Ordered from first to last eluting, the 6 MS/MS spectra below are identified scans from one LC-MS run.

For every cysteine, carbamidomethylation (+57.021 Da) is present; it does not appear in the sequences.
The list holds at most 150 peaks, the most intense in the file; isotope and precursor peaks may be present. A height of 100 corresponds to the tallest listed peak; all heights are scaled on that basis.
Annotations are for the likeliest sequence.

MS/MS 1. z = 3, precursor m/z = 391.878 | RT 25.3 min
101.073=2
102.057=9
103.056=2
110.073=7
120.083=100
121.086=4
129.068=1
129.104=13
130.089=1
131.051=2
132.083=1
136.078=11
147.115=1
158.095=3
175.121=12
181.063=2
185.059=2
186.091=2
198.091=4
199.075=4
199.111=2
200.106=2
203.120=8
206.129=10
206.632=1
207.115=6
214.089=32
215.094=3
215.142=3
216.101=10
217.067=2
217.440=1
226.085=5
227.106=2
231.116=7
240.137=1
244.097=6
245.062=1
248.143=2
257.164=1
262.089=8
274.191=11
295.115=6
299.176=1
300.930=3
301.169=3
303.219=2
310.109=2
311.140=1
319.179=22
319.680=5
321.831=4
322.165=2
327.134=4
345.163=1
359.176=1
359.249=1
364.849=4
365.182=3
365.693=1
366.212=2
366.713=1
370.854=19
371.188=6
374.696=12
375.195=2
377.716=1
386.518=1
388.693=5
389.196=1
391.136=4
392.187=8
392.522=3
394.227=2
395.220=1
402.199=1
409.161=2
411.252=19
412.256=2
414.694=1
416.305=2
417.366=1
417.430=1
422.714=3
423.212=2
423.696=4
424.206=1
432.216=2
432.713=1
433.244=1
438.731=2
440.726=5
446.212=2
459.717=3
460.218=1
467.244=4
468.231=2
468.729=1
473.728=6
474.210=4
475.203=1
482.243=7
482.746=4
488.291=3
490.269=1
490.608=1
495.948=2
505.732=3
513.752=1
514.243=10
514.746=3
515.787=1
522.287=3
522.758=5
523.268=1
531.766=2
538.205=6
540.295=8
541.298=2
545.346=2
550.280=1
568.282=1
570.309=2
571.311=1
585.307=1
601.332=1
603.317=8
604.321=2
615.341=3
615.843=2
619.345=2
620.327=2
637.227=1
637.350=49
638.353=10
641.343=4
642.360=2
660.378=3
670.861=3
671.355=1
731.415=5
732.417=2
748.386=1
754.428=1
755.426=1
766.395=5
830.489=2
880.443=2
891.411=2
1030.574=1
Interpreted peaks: y1 (147.115) | y5 (433.244) | y6 (570.309) | y7 (641.343) | y8 (754.428) | y8++ (377.716) | b11++ (514.243) | y1-NH3 (130.089) | b11-NH3++ (505.732) | a2 (207.115) | immonium H (110.073) | immonium Y (136.078) | b11++ isotope (514.746) | y6 isotope (571.311) | y8 isotope (755.426)
Assignment: AYNAIAHGTGAK
Confidence in the match: 0.90
Alternative assignments: none found
Chemical formula: C51H80N16O16
Theoretical neutral mass: 1172.5938 Da
Backbone bonds with an ion: 5 of 11
Protein match: 2,3-bisphosphoglycerate-independent phosphoglycerate mutase (gpmI, A0AAW9K1F3)
Order not shown by the fragments: A1-A4, G8-A11

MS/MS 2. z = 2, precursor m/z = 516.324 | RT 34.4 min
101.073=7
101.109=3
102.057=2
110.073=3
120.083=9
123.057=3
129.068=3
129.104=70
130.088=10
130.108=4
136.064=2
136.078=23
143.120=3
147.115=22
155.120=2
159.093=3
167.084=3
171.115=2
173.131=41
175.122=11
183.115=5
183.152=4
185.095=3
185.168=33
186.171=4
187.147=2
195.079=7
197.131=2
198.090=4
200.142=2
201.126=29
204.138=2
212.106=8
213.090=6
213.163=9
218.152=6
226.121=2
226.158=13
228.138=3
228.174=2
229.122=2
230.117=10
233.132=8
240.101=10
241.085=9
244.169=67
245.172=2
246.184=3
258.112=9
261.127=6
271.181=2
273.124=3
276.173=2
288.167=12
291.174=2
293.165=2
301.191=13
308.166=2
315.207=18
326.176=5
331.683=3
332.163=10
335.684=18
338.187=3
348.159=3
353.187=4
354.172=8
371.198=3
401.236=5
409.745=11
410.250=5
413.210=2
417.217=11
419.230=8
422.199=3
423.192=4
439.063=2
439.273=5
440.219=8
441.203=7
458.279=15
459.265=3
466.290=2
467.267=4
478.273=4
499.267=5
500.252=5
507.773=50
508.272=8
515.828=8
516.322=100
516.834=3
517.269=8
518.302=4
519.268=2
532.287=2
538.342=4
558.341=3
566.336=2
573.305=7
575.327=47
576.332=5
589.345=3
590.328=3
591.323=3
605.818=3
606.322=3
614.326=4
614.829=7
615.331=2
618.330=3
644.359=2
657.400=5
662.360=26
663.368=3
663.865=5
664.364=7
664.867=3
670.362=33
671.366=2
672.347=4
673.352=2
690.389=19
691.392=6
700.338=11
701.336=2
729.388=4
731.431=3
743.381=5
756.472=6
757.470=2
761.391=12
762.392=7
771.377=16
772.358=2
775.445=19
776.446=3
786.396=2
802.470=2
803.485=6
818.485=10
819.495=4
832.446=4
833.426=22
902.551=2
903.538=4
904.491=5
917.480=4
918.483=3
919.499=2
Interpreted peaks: y1 (147.115) | y2 (204.138) | y3 (301.191) | y5 (459.265) | y7 (657.400) | y8 (756.472) | y9 (903.538) | b2 (276.173) | y1-H2O (129.104) | y1-NH3 (130.088) | a1 (101.109) | p++ (516.322) | immonium F (120.083) | y1-H2O isotope (130.108) | y8 isotope (757.470)
Assignment: KFVVVSAPGK
Confidence in the match: 0.85
Alternative assignments: none found
Chemical formula: C49H82N12O12
Theoretical neutral mass: 1030.6175 Da
Backbone bonds with an ion: 7 of 9
Protein match: Aspartokinase (RAK27_01810, A0AAW9JV98)
Order not shown by the fragments: S6-A7

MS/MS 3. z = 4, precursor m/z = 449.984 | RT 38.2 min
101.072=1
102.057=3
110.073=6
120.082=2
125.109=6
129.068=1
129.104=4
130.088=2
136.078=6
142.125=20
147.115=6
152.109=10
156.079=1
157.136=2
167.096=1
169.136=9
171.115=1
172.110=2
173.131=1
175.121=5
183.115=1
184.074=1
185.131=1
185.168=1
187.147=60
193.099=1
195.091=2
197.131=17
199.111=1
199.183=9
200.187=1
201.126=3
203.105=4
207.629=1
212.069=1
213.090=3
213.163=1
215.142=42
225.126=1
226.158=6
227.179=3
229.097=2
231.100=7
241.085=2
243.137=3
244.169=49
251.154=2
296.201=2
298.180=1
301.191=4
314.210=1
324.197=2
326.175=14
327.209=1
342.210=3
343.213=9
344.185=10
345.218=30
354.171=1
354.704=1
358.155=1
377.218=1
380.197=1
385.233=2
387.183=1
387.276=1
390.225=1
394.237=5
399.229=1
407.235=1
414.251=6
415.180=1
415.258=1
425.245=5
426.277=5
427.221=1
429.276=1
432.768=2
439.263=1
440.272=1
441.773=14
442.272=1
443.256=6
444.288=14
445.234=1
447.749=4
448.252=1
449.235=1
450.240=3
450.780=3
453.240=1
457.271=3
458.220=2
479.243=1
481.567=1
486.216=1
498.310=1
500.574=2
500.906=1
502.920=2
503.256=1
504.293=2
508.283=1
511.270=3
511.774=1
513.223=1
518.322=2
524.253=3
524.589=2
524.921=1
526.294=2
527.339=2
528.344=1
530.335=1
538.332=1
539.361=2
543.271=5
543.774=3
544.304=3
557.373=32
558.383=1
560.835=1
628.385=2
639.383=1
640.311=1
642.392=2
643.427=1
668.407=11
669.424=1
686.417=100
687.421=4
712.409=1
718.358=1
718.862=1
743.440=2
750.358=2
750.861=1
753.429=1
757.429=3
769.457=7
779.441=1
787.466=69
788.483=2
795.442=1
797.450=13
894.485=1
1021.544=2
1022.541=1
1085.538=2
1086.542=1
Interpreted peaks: y1 (175.121) | y3 (387.276) | y4 (518.322) | y6 (712.409) | y9 (1085.538) | y9++ (543.271) | y12+++ (481.567) | y13++ (750.358) | y13+++ (500.574) | y14+++ (524.253) | b2 (227.179) | b12++ (640.311) | y7-CH4SO (795.442) | y9-CH4SO (1021.544) | y9-CH4SO++ (511.270) | y13-CH4SO++ (718.358) | a2 (199.183) | immonium E (102.057) | immonium H (110.073) | immonium Y (136.078) | a2 isotope (200.187) | y13+++ isotope (500.906) | y9-CH4SO++ isotope (511.774) | y14+++ isotope (524.589) | y14+++ 2nd isotope (524.921) | y9++ isotope (543.774) | y13-CH4SO++ isotope (718.862) | y13++ isotope (750.861) | y9-CH4SO isotope (1022.541) | y9 isotope (1086.542)
Assignment: LLAGYGHPEM(+15.99)GHMLVR
Confidence in the match: 0.85
Alternative assignments: LLAGYGHPEMGHM(+15.99)LVR, probability 0.05
Chemical formula: C79H125N23O21S2
Theoretical neutral mass: 1795.8862 Da
Backbone bonds with an ion: 8 of 15
Protein match: Fructokinase (RAK27_00030, A0AAW9K0W6)
Order not shown by the fragments: Y5-H7, P8-M10, G11-H12, L14-V15
Likely interfering peptide: LTELVTPK, charge 2, m/z 450.78; its peaks: y1 (147.115) | b2 (215.142) | y2 (244.169) | b3 (344.185) | y3 (345.218) | y4 (444.288) | b4 (457.271) | y5 (557.373) | y6 (686.417) | y7 (787.466)

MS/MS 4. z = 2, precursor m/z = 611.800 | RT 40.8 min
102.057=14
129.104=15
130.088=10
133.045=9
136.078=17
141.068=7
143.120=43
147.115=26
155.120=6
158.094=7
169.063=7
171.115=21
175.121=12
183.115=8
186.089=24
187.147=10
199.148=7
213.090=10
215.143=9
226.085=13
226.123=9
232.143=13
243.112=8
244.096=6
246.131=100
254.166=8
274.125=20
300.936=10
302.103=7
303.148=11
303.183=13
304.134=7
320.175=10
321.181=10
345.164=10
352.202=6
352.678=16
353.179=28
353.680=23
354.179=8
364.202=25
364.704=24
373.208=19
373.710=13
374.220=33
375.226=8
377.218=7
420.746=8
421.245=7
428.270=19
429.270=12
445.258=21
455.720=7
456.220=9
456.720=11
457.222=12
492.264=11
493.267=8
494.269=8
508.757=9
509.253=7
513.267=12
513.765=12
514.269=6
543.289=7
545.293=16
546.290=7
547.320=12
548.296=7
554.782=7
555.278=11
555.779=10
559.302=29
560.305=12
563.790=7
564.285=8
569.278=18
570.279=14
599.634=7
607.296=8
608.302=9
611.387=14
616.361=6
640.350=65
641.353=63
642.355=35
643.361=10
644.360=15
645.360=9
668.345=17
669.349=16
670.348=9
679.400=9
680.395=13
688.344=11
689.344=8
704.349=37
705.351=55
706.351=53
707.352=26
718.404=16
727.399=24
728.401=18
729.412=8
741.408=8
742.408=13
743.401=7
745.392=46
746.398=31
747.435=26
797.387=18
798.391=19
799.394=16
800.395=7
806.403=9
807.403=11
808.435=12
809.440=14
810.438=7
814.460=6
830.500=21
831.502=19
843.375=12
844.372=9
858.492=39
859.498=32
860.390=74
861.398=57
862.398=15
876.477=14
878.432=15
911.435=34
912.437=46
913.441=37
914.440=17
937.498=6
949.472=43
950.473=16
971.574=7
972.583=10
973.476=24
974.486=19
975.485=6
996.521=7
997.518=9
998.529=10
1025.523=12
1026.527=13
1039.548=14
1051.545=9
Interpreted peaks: y1 (147.115) | y4 (548.296) | y6 (718.404) | y7 (878.432) | y8 (949.472) | b2 (274.125) | b3 (345.164) | y1-H2O (129.104) | y1-NH3 (130.088) | a1 (133.045) | a2 (246.131) | y8 isotope (950.473)
Assignment: CIACGLCQIK
Confidence in the match: 0.90
Alternative assignments: none found
Chemical formula: C49H87N15O15S3
Theoretical neutral mass: 1221.5668 Da
Backbone bonds with an ion: 5 of 9
Order not shown by the fragments: C1-I2, G5-L6, C7-I9
Likely interfering peptide: YRPQVTILNGENAAAGR, charge 3, m/z 610.67; its peaks: y1 (175.121) | y2 (232.143) | y3 (303.183) | b2 (320.175) | y4 (374.220) | y5 (445.258) | b4 (545.293) | y6 (559.302) | b5 (644.360) | y7 (688.344) | b7 (858.492) | b8 (971.574)

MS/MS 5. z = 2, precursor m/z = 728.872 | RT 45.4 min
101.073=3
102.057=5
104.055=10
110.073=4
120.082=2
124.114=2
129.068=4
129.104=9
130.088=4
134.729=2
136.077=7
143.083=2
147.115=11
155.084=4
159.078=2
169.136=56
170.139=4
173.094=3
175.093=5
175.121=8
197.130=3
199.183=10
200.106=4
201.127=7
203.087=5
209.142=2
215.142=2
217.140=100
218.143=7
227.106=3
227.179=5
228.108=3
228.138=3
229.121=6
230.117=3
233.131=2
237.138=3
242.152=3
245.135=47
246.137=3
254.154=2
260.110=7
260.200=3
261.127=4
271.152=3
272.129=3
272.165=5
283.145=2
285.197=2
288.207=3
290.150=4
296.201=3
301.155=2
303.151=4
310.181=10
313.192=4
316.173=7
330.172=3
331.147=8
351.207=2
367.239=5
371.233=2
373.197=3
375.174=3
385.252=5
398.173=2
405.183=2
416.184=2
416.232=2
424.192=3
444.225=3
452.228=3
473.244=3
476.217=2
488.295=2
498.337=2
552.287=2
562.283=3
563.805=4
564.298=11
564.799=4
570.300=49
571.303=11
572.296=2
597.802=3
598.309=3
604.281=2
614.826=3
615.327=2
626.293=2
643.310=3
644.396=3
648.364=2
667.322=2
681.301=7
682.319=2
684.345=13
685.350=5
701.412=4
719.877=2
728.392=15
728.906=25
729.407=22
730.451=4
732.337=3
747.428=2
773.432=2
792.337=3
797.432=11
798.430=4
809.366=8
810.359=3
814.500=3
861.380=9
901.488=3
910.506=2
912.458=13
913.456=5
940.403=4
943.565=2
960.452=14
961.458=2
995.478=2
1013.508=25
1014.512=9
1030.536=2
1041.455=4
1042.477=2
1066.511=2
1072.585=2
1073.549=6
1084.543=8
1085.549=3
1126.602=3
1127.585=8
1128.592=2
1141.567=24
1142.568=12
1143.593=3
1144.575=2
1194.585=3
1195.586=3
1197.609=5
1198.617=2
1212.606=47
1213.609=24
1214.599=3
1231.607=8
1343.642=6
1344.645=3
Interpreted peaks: y1 (147.115) | y2 (310.181) | y3 (473.244) | y4 (570.300) | y5 (684.345) | y6 (797.432) | y7 (912.458) | y8 (1013.508) | y9 (1084.543) | y10 (1141.567) | y11 (1212.606) | y12 (1343.642) | b2 (245.135) | b3 (316.173) | b4 (373.197) | y1-H2O (129.104) | y1-NH3 (130.088) | y4-H2O (552.287) | y5-NH3 (667.322) | y10-H2O++ (562.283) | y11-H2O (1194.585) | y11-H2O++ (597.802) | a2 (217.140) | int. AG-CO (101.073) | int. AG (129.068) | int. AT-H2O (155.084) | int. AT (173.094) | int. MA-CO (175.093) | int. AGA (200.106) | int. DL-CO (201.127) | int. MA (203.087) | int. LN (228.138) | int. DL (229.121) | int. GAT (230.117) | int. PY-CO (233.131) | int. MAG (260.110) | int. PY (261.127) | int. AGAT (301.155) | int. TDL (330.172) | int. MAGA (331.147) | int. NPY (375.174) | int. PYY (424.192) | immonium M (104.055) | immonium Y (136.077) | a2 isotope (218.143) | b2 isotope (246.137) | y4 isotope (571.303) | y5 isotope (685.350) | y6 isotope (798.430) | y7 isotope (913.456) | y8 isotope (1014.512) | y9 isotope (1085.549) | y10 isotope (1142.568) | y11-H2O isotope (1195.586) | y11 isotope (1213.609) | y12 isotope (1344.645)
Assignment: IMAGATDLNPYYK
Confidence in the match: 0.99
Alternative assignments: none found
Chemical formula: C66H101N15O20S
Theoretical neutral mass: 1455.7068 Da
Backbone bonds with an ion: 12 of 12
Protein match: Helicase-exonuclease AddAB subunit AddB (addB, A0AAW9K0A0)
Order not shown by the fragments: none

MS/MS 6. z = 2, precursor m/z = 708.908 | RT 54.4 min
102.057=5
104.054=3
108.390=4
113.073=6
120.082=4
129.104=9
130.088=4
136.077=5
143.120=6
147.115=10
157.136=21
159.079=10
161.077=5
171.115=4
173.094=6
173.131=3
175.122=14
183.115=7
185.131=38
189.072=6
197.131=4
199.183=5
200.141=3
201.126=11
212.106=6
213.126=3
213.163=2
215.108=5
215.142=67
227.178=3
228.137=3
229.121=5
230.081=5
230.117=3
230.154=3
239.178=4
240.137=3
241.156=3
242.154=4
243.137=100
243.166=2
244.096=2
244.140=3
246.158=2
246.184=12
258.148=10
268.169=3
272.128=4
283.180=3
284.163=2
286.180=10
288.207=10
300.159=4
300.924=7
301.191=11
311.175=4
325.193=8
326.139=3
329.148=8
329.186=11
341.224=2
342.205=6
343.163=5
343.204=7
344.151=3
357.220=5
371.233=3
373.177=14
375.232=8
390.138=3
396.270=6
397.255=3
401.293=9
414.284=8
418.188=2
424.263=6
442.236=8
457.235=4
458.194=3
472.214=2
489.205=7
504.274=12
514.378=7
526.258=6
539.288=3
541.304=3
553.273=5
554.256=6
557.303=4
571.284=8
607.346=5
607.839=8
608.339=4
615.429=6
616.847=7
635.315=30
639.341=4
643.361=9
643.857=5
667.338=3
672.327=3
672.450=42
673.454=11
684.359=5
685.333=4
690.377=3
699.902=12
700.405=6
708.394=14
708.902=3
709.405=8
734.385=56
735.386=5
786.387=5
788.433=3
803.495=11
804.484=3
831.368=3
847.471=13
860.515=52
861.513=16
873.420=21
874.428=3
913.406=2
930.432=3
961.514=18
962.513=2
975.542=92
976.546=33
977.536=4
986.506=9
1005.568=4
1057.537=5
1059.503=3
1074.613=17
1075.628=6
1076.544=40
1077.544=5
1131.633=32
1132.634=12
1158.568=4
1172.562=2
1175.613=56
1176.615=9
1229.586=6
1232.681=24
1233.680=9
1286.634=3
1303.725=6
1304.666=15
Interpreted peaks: y1 (175.122) | y2 (288.207) | y3 (401.293) | y4 (514.378) | y5 (615.429) | y6 (672.450) | y7 (803.495) | y8 (860.515) | y9 (975.542) | y10 (1074.613) | y11 (1131.633) | y12 (1232.681) | y12++ (616.847) | y13 (1303.725) | b2 (185.131) | b3 (286.180) | b4 (343.204) | b6 (557.303) | y12-H2O++ (607.839) | y13-H2O++ (643.361) | b3-H2O (268.169) | b4-H2O (325.193) | b5-H2O (424.263) | b6-H2O (539.288) | a2 (157.136) | p-H2O++ (699.902) | int. ATG-H2O (212.106) | int. ATG (230.117) | int. TGV-H2O (240.137) | int. TGV (258.148) | int. GVD (272.128) | int. GVDG (329.148) | int. ATGV (329.186) | int. TGVD (373.177) | immonium M (104.054) | y12-H2O++ isotope (608.339) | y6 isotope (673.454) | p-H2O++ isotope (700.405) | y8 isotope (861.513) | y9 isotope (976.546) | y11 isotope (1132.634) | y12 isotope (1233.680)
Assignment: IATGVDGMGTIILR
Confidence in the match: 0.99
Alternative assignments: none found
Chemical formula: C61H109N17O19S
Theoretical neutral mass: 1415.7806 Da
Backbone bonds with an ion: 13 of 13
Protein match: Gfo/Idh/MocA family oxidoreductase (RAK27_08330, A0AAW9K5K4)
Order not shown by the fragments: none
Likely interfering peptide: IEVDNIVMEEVK, charge 2, m/z 709.38; its peaks: y1 (147.115) | b2 (243.137) | y2 (246.184) | b3 (342.205) | y3 (375.232) | b4 (457.235) | y4 (504.274) | b5 (571.284) | y5 (635.315) | y6 (734.385) | y7 (847.471) | y8 (961.514) | y9 (1076.544) | b10 (1172.562) | y10 (1175.613) | y11 (1304.666)

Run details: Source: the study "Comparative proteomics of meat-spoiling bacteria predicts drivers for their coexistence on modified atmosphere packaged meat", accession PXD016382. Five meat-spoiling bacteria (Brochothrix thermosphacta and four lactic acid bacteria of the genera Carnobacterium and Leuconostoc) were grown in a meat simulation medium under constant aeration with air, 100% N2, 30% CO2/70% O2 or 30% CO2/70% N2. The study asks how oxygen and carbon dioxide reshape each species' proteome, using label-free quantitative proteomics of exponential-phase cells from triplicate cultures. Sample conditions: material: bacterial cells; medium: meat simulation medium; time: exponential growth phase. Digestion was done with trypsin. Fragmentation was carried out by HCD, with Q Exactive HF-X as the instrument.